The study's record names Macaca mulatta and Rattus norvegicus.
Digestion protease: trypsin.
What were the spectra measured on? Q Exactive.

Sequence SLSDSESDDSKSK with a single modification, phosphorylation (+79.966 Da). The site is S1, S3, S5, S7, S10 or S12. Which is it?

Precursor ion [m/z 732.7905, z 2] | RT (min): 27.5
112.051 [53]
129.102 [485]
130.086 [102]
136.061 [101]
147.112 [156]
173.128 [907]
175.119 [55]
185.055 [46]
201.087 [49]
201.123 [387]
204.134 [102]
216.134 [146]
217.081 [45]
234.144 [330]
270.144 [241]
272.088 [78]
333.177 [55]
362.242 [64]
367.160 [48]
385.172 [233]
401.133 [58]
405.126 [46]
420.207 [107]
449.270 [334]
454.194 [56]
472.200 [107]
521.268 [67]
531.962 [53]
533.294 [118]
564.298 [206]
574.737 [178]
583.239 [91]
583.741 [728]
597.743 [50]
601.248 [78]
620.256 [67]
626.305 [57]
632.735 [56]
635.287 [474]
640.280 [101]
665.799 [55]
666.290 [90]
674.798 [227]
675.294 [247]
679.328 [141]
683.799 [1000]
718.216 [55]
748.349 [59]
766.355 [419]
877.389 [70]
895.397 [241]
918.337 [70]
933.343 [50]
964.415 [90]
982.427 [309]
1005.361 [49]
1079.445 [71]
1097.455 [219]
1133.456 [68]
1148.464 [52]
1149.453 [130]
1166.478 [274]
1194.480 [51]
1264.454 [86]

Checked against b2 at 201.123, y11++ at 632.735 and y11 at 1264.454: S3 fits, no fit for S1. Putting the modification on S3 matches y9 at 982.427 and y10 at 1097.455; putting it on S5 does not. y7 at 766.355, y8 at 895.397 and y9 at 982.427 will fit S3 but will not fit S7. It is on S3, making the peptide SLS[Phospho]DSESDDSKSK.

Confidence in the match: secure, 99%
Annotation:
147.11	y1
234.14	y2
362.24	y3
449.27	y4
564.30	y5
679.33	y6
766.36	y7
895.40	y8
982.43	y9
1097.46	y10
1264.45	y11
632.74	y11++
201.12	b2
129.10	y1-H2O
130.09	y1-NH3
216.13	y2-H2O
748.35	y7-H2O
877.39	y8-H2O
964.42	y9-H2O
1079.45	y10-H2O
1166.48	y11-H3PO4
583.74	y11-H3PO4++
640.28	y12-H3PO4++
270.14	b3-H3PO4
385.17	b4-H3PO4
472.20	b5-H3PO4
601.25	b6-H3PO4
918.34	b9-H3PO4
1005.36	b10-H3PO4
1133.46	b11-H3PO4
173.13	a2
683.80	prec-H3PO4++
217.08	int(SE)
405.13	int(SDDS)